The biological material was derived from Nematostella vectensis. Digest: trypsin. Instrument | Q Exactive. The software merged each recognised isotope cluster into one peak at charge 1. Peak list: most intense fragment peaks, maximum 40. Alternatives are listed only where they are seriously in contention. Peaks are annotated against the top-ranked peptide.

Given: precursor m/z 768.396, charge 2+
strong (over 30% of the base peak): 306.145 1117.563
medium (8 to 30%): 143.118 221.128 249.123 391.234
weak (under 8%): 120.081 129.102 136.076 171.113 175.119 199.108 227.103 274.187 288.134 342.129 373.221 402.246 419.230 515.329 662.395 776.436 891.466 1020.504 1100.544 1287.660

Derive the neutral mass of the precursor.
Neutral mass: 1534.777 Da; formula: (m/z − 1.00728) × 2.

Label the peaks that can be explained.
175.119 (y1); 274.187 (y2); 402.246 (y3); 515.329 (y4); 662.395 (y5); 776.436 (y6); 891.466 (y7); 1020.504 (y8); 1117.563 (y9); 1287.660 (y11); 249.123 (b2); 306.145 (b3); 419.230 (b4); 1100.544 (y9-17); 288.134 (b3-18); 221.128 (a2); 391.234 (a4); 143.118 (internal GI-28); 171.113 (internal GI); 199.108 (internal PE-28); 227.103 (internal PE); 342.129 (internal PED); 120.081 (immonium F)

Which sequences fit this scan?
TFGIPEDNFIQVR, 0.99

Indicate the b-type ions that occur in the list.
b2, b3 and b4.

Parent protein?
NACHT domain-containing protein (NEMVEDRAFT_v1g94204, A7RUS0), residues 455 to 467.

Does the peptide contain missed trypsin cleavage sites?
Zero.